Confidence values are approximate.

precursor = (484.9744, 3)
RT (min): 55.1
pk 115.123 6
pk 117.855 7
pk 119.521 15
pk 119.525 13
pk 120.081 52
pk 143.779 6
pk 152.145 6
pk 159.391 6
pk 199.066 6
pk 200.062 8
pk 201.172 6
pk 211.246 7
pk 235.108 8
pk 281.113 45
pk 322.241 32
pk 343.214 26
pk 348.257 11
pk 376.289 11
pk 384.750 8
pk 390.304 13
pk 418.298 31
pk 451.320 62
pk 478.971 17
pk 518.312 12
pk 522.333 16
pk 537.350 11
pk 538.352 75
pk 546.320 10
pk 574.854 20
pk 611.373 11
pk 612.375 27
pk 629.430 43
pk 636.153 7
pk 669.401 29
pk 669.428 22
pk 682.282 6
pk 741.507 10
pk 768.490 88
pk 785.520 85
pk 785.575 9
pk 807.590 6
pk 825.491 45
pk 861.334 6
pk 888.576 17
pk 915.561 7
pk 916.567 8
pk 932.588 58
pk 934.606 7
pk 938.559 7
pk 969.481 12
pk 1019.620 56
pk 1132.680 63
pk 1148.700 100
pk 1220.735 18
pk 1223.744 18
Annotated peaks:
  120.081 Imm-F
  235.108 internal FS
  343.214 y3(2+)
  390.304 a1
  418.298 b1
  451.320 y1
  478.971 prec-18(3+)
  518.312 y7(2+)
  522.333 z2
  538.352 y2
  629.430 c3
  669.401 z3
  669.428 b4
  768.490 b5
  785.520 c5
  825.491 z5
  915.561 b6
  916.567 b6 M+1
  932.588 c6
  938.559 y6
  1019.620 c7
Proposed sequence: (tmtpro)-IPPGVFSK(tmtpro)
Assignment confidence: 99%
Modifications: a TMTpro tag on the N-terminus and a TMTpro tag on K8
Chemical formula: C57[13C]14H115N11[15N]4O16
Theoretical neutral mass: 1451.8997 Da
Mass error: +1.1 ppm
Bonds covered: 7 of 7
From protein: Prolargin (PRELP, P51888)
Protein positions: 186-193
Residues the ladder does not order: none

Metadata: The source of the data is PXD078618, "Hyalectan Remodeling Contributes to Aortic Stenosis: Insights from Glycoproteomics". The sample analysed here came from Homo sapiens. Guanidine HCl extracts of valve leaflets; reduction, alkylation, trypsin/LysC digestion, C18 cleanup, TMTpro 16plex labelling, HILIC-Z glycopeptide enrichment into 16 fractions; nanoLC C18 on Orbitrap Ascend with HCD-alt-EThcD. Recorded for this sample: material: aortic valve leaflet; extract: guanidine HCl extract, glycopeptide enriched (HILIC-Z); multiplexed groups: control valve, noncalcified and calcified regions of diseased valve, pooled reference. Protease: trypsin. Data were collected with EThcD fragmentation on Orbitrap Ascend.